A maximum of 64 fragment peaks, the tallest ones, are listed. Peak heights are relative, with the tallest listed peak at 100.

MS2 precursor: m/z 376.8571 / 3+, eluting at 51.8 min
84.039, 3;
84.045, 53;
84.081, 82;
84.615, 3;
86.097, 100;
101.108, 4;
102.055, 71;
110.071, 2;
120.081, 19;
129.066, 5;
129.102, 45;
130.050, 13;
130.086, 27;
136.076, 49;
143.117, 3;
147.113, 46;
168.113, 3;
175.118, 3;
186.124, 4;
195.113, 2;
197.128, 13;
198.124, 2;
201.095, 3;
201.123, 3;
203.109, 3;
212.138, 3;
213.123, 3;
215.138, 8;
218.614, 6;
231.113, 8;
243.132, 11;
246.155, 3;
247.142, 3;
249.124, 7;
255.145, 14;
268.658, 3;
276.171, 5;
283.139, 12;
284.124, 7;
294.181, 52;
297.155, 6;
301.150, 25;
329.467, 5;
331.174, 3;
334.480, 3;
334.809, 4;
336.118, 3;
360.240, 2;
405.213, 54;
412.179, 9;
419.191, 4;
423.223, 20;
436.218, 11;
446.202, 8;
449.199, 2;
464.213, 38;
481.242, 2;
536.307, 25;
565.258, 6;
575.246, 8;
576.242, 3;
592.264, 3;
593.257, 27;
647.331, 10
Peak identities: 147.113 y1 | 294.181 y2 | 423.223 y3 | 536.307 y4 | 268.658 y4^2 | 186.124 b2 | 301.150 b3 | 464.213 b4 | 593.257 b5 | 129.102 y1-18 | 130.086 y1-17 | 276.171 y2-18 | 405.213 y3-18 | 203.109 y3-18^2 | 168.113 b2-18 | 283.139 b3-18 | 284.124 b3-17 | 446.202 b4-18 | 575.246 b5-18 | 101.108 a1 | 436.218 a4 | 565.258 a5 | 215.138 EI-28 internal | 243.132 EI internal | 336.118 GDY internal | 84.045 imm E-18 | 84.081 imm K-17 | 86.097 imm L/I | 102.055 imm E | 120.081 imm F | 136.076 imm Y
Best hit: KGDYEIEFK [firm]
Modified residues: none | Formula: C52H77N11O17 | Theoretical neutral mass: 1127.5499 Da | Precursor mass error: -0.4 ppm | Intensity explained: 84% | Bond coverage: 7 of 8 | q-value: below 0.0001 | Protein: AppA (BATR1942_03325, A0ABM5LVI0) | Organism: Bacillus atrophaeus | Neutral mass: 1127.549 Da

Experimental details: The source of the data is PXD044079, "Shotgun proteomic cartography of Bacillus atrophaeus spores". Sample organism: Bacillus atrophaeus ATCC 9372. Conditions of this sample: strain: ATCC 9372; material: spores; extract: SDS-PAGE single band, trypsin digest. For digestion, trypsin was used. MS/MS acquired on Q Exactive HF.